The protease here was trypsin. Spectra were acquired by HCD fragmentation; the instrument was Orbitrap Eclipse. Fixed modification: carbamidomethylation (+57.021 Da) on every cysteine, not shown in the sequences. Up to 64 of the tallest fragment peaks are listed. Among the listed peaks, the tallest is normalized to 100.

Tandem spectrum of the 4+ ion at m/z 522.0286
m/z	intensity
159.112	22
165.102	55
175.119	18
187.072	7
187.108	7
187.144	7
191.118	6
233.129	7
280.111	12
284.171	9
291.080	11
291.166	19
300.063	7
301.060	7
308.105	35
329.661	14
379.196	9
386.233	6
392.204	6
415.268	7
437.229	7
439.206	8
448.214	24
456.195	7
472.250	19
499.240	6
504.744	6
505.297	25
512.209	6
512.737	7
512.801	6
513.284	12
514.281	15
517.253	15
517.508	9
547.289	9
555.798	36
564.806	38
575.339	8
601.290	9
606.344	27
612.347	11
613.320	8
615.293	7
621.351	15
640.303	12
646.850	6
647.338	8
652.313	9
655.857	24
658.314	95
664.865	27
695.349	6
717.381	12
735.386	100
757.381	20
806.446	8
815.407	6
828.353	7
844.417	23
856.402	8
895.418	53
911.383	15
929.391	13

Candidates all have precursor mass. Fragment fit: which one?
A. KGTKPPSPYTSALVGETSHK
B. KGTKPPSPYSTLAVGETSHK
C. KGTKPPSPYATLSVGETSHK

C fits best. Match counts for b and y ions: 10 for A, 10 for B and 14 for C.

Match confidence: 99%
Fragment annotation: 284.171 y2; 329.661 y6++; 379.196 y7++; 415.268 b4; 472.250 y4; 514.281 b10++; 555.798 b11-H2O++; 564.806 b11++; 601.290 y5; 612.347 b12-H2O++; 621.351 b12++; 640.303 y6-H2O; 655.857 b13-H2O++; 658.314 y6; 664.865 b13++; 695.349 y13++; 757.381 y7; 844.417 y8
Probably mixed in: FCETTIGSK (2+, m/z 521.74): 291.166 y3; 308.105 b2; 505.297 y5; 606.344 y6; 735.386 y7; 895.418 y8